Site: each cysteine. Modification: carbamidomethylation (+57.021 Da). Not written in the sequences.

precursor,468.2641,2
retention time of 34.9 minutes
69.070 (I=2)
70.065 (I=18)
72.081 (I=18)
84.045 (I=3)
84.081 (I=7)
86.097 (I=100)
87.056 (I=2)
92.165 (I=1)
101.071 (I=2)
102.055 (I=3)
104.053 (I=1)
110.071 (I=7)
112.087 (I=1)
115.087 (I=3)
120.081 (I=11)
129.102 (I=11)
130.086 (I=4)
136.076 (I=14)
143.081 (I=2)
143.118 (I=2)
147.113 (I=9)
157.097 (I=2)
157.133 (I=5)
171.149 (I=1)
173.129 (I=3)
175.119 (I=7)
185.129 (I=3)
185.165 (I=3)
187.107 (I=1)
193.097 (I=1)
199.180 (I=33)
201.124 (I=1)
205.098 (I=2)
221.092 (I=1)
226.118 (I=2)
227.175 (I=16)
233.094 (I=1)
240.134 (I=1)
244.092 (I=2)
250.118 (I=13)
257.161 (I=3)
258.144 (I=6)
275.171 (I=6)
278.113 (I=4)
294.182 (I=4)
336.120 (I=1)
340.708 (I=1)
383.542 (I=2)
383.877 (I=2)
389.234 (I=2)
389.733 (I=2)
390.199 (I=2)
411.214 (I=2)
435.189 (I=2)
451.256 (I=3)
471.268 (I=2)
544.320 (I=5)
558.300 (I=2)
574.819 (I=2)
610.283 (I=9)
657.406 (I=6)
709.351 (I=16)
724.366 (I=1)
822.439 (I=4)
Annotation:
* 72.08 = Imm-V
* 84.05 = Imm-Q-NH3
* 84.08 = Imm-K-NH3
* 86.10 = Imm-L/I
* 101.07 = Imm-Q
* 129.10 = y1-H2O
* 130.09 = y1-NH3
* 136.08 = Imm-Y
* 147.11 = y1
* 157.10 = internal VG
* 193.10 = internal GY-CO
* 199.18 = a2
* 221.09 = internal GY
* 227.18 = b2
* 244.09 = internal DQ
* 257.16 = y2-H2O
* 258.14 = y2-NH3
* 275.17 = y2
* 336.12 = internal GYD
* 390.20 = y3
* 435.19 = internal VGYD
* 610.28 = y5
* 709.35 = y6
* 822.44 = y7
Ranking: {"ILVGYDQK": "near certain"}
Elemental formula: C43H70N10O13
Calculated monoisotopic mass: 934.5124 Da
Mass error: +1.4 ppm
Cleavages seen: 6 of 7
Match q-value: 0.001
Measured neutral mass: 934.514 Da
Termini: one end was not made by the enzyme
Order not fixed by the main ion series: G4-Y5

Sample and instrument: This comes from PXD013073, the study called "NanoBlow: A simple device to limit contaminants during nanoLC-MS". The sample was sourced from Mus musculus. The protein sample was treated with trypsin for digestion. The mass spectrometer used was Q Exactive, with HCD as the fragmentation method.